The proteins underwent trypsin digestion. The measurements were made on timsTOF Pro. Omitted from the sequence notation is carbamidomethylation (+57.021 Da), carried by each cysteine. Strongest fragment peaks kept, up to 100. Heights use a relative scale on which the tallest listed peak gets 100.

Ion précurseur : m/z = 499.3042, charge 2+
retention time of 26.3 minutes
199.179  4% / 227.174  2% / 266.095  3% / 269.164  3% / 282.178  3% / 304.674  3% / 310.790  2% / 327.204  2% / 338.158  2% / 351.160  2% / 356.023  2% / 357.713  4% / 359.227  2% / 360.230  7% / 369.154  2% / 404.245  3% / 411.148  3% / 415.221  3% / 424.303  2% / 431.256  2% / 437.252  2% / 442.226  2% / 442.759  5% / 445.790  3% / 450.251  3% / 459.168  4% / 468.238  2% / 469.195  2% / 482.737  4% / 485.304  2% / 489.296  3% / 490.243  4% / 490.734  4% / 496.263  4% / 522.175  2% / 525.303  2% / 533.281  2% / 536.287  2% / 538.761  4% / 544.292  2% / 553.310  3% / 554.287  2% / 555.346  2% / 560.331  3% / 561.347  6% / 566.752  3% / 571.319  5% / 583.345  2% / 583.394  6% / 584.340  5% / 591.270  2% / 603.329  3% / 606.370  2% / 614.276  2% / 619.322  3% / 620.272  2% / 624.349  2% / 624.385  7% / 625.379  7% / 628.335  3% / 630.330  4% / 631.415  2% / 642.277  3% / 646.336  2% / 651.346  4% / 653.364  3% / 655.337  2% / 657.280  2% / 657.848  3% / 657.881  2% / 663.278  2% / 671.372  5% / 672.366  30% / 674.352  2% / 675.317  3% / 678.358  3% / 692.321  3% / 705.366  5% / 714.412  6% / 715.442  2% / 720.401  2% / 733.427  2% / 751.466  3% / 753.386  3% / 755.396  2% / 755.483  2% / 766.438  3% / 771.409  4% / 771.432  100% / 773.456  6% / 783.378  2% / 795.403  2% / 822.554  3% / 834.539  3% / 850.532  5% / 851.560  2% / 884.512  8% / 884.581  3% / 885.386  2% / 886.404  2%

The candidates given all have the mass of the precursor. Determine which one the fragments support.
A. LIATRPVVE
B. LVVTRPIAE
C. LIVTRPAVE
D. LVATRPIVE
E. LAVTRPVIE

LIVTRPAVE, candidate C.

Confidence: 0.99
Peak assignments: 415.221 y4; 571.319 y5; 672.366 y6; 771.432 y7; 884.512 y8; 442.759 y8^2; 227.174 b2; 583.394 b5; 553.310 y5-18; 554.287 y5-17; 655.337 y6-17; 199.179 a2